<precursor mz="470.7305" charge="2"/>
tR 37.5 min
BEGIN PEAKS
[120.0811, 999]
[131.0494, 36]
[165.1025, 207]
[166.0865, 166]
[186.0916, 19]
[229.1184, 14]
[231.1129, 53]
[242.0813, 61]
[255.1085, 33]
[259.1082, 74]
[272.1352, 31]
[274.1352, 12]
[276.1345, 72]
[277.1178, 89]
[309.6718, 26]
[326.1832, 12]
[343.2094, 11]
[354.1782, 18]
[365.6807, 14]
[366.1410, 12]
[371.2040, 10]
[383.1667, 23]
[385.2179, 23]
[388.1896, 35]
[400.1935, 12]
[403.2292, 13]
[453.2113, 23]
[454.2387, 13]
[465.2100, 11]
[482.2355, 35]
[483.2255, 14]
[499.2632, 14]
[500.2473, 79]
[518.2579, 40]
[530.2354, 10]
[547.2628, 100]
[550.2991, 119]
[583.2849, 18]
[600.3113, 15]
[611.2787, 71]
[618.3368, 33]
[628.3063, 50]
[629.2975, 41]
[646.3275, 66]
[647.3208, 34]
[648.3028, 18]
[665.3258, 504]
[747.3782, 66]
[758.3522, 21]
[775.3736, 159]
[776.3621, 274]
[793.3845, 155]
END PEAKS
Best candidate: FQDRVEF [99%]
Modified residues: none
Monoisotopic mass: 939.4450 Da
Mass error: +1.5 ppm
Share of listed intensity explained: 79%
Cleavages seen: 6 of 6
Protein match: Sodium channel regulatory subunit beta-2 (SCN2B, O60939)
Position in protein: 95-101
Taxon: Homo sapiens
Precursor neutral mass: 939.446 Da
Stretches of unproven order: none
Interpreted peaks: Imm-F = 120.08, y1 = 166.09, internal-VE = 229.12, b2-NH3 = 259.11, internal-DR = 272.14, b4++ = 274.14, b2 = 276.13, y2-H2O = 277.12, internal-DRV = 371.20, internal-RVE = 385.22, b6++ = 388.19, internal-QDR = 400.19, internal-QDRV = 499.26, internal-DRVE = 500.25, b4-NH3 = 530.24, b4 = 547.26, y4 = 550.30, a5 = 618.34, b5 = 646.33, y5-H2O = 647.32, y5-NH3 = 648.30, y5 = 665.33, a6 = 747.38, b6-NH3 = 758.35, b6 = 775.37, y6-NH3 = 776.36, y6 = 793.38

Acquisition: Sample: Homo sapiens. The technique used to fragment the peptides was HCD.